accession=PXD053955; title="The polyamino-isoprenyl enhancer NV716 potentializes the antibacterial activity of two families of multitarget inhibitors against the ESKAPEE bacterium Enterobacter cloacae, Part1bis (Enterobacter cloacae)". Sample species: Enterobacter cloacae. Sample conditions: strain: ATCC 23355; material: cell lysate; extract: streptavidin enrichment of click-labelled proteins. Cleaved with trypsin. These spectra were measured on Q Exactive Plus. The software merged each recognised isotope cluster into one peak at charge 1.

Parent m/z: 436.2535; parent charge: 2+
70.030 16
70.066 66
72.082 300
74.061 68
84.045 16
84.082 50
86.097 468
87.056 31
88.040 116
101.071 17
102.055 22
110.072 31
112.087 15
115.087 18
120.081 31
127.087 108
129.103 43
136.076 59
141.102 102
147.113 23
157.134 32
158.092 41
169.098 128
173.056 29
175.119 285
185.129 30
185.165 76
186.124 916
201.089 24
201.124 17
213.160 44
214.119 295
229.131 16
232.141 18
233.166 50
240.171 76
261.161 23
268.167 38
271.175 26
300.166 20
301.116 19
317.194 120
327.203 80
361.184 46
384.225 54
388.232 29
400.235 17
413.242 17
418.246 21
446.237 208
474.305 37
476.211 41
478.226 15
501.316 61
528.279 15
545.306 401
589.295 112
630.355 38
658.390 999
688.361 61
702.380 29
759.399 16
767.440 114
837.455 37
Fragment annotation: [(175.119, "y1"), (317.194, "y3"), (446.237, "y4"), (545.306, "y5"), (658.390, "y6"), (214.119, "b2"), (327.203, "b3"), (158.092, "y1-NH3"), (229.131, "y2-NH3"), (300.166, "y3-NH3"), (528.279, "y5-NH3"), (87.056, "a1"), (186.124, "a2"), (185.165, "internal VL-CO"), (201.089, "internal EA"), (213.160, "internal VL"), (413.242, "internal LVEA"), (72.082, "V immonium"), (84.045, "E-H2O immonium"), (86.097, "L/I immonium"), (102.055, "E immonium"), (112.087, "R-NH3 immonium")]
Call: NVLVEAAR
Posterior probability: 99%
Mods: none
Molecular formula: C37H66N12O12
Monoisotopic mass: 870.4923 Da
Intensity explained: 69%
Precursor neutral mass: 870.492 Da
Residues whose order the peaks leave open: N1-V2